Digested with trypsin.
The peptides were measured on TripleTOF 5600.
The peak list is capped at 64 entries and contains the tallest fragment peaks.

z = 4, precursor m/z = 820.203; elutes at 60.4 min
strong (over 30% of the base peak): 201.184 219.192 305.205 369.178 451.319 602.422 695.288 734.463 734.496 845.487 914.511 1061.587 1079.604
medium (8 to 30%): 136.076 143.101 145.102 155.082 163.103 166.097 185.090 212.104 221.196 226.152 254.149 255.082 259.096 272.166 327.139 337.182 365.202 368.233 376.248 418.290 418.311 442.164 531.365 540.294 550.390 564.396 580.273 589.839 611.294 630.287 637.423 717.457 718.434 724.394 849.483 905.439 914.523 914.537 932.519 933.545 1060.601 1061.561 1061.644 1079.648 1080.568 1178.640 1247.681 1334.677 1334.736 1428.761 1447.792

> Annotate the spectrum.
451.319,y1+ +K[+304.2054]
550.390,y2+ +V
637.423,y3+ +S
734.463,y4+ +P
849.483,y5+ +D
1060.601,y7+ +PN
1428.761,y11+
418.290,b1+ +[+304.2054]-L
602.422,b3+ +LA
717.457,b4+ +D
845.487,b5+ +Q
932.519,b6+ +S
1079.604,b7+ +F
914.523,b6-H2O+
1061.587,b7-H2O+
1247.681,b9-H2O+
1334.736,b10-H2O+
1447.792,b11-H2O+
254.149,int PGV
369.178,int PGVD
580.273,int PGVDPN

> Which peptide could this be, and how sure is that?
[+304.2054]-LLADQSFVSSILASLPGVDPNDPSVK[+304.2054] - 99%

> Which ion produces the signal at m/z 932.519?
Ion b6+ is the peak at m/z 932.519: the first 6 residues (LLADQS), charge 1+.